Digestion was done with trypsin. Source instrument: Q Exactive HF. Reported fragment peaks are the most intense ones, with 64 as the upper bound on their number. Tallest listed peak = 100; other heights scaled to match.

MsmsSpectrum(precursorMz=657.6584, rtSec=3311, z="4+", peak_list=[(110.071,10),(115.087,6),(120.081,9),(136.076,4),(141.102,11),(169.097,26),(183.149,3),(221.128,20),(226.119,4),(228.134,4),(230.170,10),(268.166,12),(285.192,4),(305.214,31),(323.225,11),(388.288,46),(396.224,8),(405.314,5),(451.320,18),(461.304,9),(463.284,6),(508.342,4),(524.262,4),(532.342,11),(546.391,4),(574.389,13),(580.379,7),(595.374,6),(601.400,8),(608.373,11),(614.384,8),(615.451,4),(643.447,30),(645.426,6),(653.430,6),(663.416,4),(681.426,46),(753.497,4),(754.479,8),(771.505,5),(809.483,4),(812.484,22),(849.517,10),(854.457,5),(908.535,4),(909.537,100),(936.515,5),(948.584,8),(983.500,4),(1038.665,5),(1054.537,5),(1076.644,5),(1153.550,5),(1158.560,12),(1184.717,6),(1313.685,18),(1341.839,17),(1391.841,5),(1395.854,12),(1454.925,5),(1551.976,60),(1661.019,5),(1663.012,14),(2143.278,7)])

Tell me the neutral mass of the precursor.
Neutral mass: 2626.604 Da; formula: (m/z − 1.00728) × 4.

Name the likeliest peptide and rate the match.
TFK[TMTpro]PAVQPLK[TMTpro]PPTYK[TMTpro] (99%)

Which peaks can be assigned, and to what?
{"imm(F)": 120.081, "imm(Y)": 136.076, "internal PA-CO": 141.102, "internal PA": 169.097, "a2": 221.128, "internal QP": 226.119, "internal VQ": 228.134, "internal PAV": 268.166, "intact tag": 305.214, "internal PAVQ": 396.224, "y1": 451.320, "internal LK[TMTpro]": 546.391, "internal FK[TMTpro]": 580.379, "internal K[TMTpro]PA": 601.400, "y2": 614.384, "internal PLK[TMTpro]": 643.447, "a3": 653.430, "b3-H2O": 663.416, "b3": 681.426, "internal QPLK[TMTpro]": 771.505, "y4": 812.484, "b5": 849.517, "y5": 909.537, "b6": 948.584, "b7": 1076.644, "y6": 1341.839, "y7": 1454.925, "y8": 1551.976, "y9-NH3": 1663.012}

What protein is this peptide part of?
Mitochondrial ribosomal protein S22 (Mrps22, Q0D2L2), residues 89 to 103.

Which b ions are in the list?
b3, b5, b6 and b7.

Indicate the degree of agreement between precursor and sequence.
Calculated m/z: 657.6581; error: +0.5 ppm.

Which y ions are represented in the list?
y1, y2, y4, y5, y6, y7 and y8.